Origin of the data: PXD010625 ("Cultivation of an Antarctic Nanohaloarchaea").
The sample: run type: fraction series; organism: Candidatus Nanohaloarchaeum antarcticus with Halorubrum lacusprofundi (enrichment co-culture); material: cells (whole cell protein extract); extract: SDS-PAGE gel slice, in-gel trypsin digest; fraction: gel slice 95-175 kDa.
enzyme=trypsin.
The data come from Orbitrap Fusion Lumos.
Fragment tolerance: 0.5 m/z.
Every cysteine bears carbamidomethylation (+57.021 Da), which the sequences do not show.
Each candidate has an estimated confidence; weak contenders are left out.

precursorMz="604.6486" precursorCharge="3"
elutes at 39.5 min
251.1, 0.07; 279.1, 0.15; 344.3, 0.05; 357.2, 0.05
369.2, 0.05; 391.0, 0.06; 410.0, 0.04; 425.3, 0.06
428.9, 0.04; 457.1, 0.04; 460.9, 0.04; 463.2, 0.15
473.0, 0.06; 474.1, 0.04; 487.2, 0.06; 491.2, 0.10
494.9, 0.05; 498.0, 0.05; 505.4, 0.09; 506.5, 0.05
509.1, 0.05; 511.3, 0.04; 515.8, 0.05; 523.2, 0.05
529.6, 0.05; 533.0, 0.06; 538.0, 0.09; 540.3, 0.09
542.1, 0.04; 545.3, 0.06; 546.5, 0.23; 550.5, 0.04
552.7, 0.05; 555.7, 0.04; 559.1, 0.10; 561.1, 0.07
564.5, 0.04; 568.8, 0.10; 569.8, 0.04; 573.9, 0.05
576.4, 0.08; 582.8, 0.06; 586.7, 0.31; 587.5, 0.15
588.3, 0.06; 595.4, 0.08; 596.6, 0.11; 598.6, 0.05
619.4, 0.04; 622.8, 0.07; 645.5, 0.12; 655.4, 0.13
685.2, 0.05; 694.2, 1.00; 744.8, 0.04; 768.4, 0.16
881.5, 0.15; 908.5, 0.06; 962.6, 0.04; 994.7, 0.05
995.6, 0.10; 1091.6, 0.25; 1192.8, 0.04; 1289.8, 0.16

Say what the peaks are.
425.3 = y3 +LHR, 540.3 = y4 +D, 655.4 = y5 +D, 768.4 = y6 +L, 881.5 = y7 +L, 994.7 = y8 +L, 498.0 = y8++, 1091.6 = y9 +P, 546.5 = y9++, 1192.8 = y10 +T, 1289.8 = y11 +P, 645.5 = y11++, 463.2 = y12+++ +P, 279.1 = b2 +YD, 251.1 = a2, 694.2 = y12++ or b12++

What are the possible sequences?
YDFPPTPLLLDDLHR 99%

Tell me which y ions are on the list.
y3, y4, y5, y6, y7, y8, y9, y10, y11 and y12.

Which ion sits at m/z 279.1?
Ion: b2. m/z: 279.1. Corresponds to the first 2 residues (YD), charge 1+.

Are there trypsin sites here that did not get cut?
Count: 0.

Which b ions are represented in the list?
b2.